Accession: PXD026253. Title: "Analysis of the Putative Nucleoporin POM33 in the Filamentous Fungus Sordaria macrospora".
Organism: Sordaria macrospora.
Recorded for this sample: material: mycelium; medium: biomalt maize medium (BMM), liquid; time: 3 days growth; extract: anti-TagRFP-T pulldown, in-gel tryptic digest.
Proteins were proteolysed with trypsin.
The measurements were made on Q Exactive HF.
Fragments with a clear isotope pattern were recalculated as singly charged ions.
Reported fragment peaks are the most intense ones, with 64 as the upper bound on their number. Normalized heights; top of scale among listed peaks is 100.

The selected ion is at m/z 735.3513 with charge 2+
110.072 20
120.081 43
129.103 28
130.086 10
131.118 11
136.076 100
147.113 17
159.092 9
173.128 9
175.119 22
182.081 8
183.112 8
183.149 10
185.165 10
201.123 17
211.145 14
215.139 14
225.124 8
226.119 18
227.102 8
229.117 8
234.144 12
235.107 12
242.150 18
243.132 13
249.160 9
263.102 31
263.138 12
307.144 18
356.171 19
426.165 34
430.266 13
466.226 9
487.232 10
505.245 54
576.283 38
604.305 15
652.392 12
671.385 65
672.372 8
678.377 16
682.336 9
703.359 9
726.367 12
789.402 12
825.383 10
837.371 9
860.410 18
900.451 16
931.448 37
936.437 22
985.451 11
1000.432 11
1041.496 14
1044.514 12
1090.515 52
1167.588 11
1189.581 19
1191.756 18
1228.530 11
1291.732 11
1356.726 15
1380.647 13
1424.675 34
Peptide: FDYLAFHAPTC[+57.0215]K, high
PTMs: carbamidomethylation on C11; Molecular formula: C69H96N16O18S; Explained intensity: 45%; Bond coverage: 8 of 11; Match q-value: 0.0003; Organism: Sordaria macrospora; Neutral mass: 1468.688 Da; Residues the ladder does not order: F1-D2, F6-H7, P9-T10
Ion assignments: 147.113 y1, 307.144 y2, 505.245 y4, 576.283 y5, 860.410 y7, 931.448 y8, 466.226 y8^2+, 604.305 y10^2+, 263.102 b2, 426.165 b3, 129.103 y1-H2O, 130.086 y1-NH3, 487.232 y4-H2O, 1189.581 y10-H2O, 235.107 a2, 356.171 internal AFH, 110.072 imm H, 120.081 imm F, 136.076 imm Y